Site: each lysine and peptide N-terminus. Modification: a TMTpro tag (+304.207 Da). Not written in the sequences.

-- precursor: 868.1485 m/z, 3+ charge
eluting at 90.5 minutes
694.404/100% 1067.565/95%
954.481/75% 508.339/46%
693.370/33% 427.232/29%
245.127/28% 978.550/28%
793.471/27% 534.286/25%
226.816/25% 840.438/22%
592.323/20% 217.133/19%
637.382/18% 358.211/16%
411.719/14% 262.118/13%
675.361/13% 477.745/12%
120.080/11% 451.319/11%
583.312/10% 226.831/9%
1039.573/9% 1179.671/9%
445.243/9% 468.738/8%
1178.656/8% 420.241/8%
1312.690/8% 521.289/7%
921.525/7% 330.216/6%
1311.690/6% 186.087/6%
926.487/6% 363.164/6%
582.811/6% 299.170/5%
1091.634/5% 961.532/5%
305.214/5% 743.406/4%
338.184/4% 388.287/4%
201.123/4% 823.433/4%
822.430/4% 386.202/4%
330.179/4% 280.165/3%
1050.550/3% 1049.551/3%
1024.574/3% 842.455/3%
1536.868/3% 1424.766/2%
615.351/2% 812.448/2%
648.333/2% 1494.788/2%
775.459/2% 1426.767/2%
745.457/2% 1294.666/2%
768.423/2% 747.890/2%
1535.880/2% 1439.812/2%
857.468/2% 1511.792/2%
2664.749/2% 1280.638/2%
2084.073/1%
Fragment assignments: 451.319 y1; 508.339 y2; 637.382 y3; 694.404 y4; 793.471 y5; 921.525 y6; 978.550 y7; 1091.634 y8; 1178.656 y9; 1535.880 y12; 420.241 b1; 521.289 b2; 592.323 b3; 693.370 b4; 840.438 b5; 954.481 b6; 1067.565 b7; 1311.690 b9; 1424.766 b10; 1511.792 b11; 775.459 y5-H2O; 961.532 y7-NH3; 675.361 b4-H2O; 822.430 b5-H2O; 1049.551 b7-H2O; 1294.666 b9-NH3; 1494.788 b11-NH3; 812.448 a5; 926.487 a6; 1039.573 a7; 186.087 internal GQ; 201.123 internal IS; 217.133 internal PF-CO; 245.127 internal PF; 262.118 internal FN; 299.170 internal LGQ; 358.211 internal LPF; 363.164 internal TFN; 386.202 internal SLGQ; 445.243 internal PFIS; 615.351 internal PFISLG; 120.080 Imm-F; 305.214 cleaved tag; 823.433 b5-H2O M+1; 1050.550 b7-H2O M+1; 1312.690 b9 M+1
Peptide: DTATFNLPFISLGQVGEGK, 0.99
PTMs: only the fixed ones | Calculated monoisotopic mass: 2601.4299 Da | Mass error: -2.4 ppm | Explained intensity: 78% | Backbone bonds with an ion: 17 of 18 | Observed mass: 2601.424 Da

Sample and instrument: Proteins were proteolysed with trypsin. Spectrometer: Orbitrap Fusion Lumos.